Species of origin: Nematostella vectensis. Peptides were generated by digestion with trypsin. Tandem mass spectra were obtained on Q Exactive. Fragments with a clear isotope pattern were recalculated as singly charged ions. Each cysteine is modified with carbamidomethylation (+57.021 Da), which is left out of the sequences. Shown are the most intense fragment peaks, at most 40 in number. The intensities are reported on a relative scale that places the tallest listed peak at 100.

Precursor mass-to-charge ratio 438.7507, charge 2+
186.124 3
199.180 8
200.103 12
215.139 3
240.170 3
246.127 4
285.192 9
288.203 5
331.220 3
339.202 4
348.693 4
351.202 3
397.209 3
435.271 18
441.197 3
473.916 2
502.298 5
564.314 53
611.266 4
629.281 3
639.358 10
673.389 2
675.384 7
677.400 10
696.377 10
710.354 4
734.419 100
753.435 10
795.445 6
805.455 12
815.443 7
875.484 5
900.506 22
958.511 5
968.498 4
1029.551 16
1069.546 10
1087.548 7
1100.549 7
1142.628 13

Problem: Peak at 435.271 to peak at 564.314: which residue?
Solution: Spacing 129.043 -> glutamate (E), residue mass 129.043.

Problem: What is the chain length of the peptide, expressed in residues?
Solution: Peptide length = 8 residues.

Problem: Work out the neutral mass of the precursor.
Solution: Using (m/z − 1.00728) × 2, the mass is 875.487 Da.

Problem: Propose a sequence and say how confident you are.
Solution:
1) AAGLEFIR | confident, 99%

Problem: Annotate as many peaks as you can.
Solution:
b3	200.103
y2	288.203
y5(2+)	339.202
y3	435.271
y4	564.314
y5	677.400
y6	734.419
y7	805.455

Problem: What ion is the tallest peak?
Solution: That's y6 at m/z 734.419, in other words the last 6 residues (GLEFIR), charge 1+.

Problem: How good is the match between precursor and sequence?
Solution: The calculated m/z is 438.7505, so the error is +0.4 ppm.

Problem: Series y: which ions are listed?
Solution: y2, y3, y4, y5, y6 and y7.